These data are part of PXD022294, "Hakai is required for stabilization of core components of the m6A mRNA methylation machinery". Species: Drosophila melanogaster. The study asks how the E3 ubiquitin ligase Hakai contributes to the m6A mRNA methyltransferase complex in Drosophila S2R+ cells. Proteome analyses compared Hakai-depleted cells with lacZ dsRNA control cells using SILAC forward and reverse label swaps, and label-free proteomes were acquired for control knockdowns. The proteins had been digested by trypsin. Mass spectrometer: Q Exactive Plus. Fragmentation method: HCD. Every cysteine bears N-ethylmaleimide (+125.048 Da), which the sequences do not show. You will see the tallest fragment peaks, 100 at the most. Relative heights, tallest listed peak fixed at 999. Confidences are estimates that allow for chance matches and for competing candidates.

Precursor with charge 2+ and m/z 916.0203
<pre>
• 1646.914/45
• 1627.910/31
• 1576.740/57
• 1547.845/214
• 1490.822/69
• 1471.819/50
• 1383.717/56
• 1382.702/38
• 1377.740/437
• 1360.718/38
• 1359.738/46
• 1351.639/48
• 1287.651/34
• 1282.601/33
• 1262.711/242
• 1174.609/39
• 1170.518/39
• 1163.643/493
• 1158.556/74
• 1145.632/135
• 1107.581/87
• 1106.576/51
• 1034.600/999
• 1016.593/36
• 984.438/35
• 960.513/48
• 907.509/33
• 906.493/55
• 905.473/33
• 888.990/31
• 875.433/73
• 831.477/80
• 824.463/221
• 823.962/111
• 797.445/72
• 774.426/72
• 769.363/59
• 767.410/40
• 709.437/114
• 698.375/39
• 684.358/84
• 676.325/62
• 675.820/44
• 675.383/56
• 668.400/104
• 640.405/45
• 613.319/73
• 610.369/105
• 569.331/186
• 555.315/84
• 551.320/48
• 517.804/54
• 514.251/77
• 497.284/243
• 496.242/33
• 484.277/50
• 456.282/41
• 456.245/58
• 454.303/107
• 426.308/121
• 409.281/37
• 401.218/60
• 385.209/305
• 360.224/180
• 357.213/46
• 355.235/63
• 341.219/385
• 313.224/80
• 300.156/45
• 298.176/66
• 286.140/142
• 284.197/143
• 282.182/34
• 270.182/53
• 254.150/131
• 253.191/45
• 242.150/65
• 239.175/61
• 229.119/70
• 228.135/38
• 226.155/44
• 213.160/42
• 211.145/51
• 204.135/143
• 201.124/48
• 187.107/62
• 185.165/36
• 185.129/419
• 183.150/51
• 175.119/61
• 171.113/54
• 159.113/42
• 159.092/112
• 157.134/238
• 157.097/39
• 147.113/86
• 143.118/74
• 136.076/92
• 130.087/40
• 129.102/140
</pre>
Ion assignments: 1034.600 (y10); 1163.643 (y11); 1377.740 (y13); 185.129 (b2); 341.219 (b4); 385.209 (int. VGLD); 497.284 (y5); 1262.711 (y12); 157.134 (a2); 824.463 (y8); 1547.845 (y15); 569.331 (b6); 360.224 (y4); 284.197 (b3); 204.135 (y2); 286.140 (int. GLD); 129.102 (y1-H2O); 1145.632 (y11-H2O); 426.308 (a5); 709.437 (y7); 823.962 (y16^2+); 454.303 (b5); 610.369 (y6); 668.400 (b7); 147.113 (y1); 313.224 (a4); 143.118 (int. GL-CO); 774.426 (y15^2+); 797.445 (b8); 229.119 (int. LD); 1490.822 (y14); 187.107 (y2-NH3); 675.383 (int. PLDVLH); 171.113 (int. GL); 517.804 (y10^2+); 270.182 (int. IVG); 183.150 (int. PL-CO); 211.145 (int. PL); 1471.819 (b14); 201.124 (int. LD-CO); 551.320 (b6-H2O); 1359.738 (y13-H2O); 640.405 (a7); 1646.914 (y16); 213.160 (int. IV); 130.087 (y1-NH3); 157.097 (int. VG); 1360.718 (y13-NH3); 1016.593 (y10-H2O); 185.165 (int. IV-CO); 907.509 (parent-NH3^2+); 1627.910 (b16)
Possible peptides: {"AIVGLDVEPLDVLHGVGK": 0.99}
Mods: none | Formula: C83H139N21O25 | Theoretical neutral mass: 1830.0251 Da | Error: +0.5 ppm | Matched intensity: 73% | Bonds covered: 14 of 17 | Neutral mass: 1830.026 Da | Residues whose order the peaks leave open: A1-I2, P9-L10, G15-V16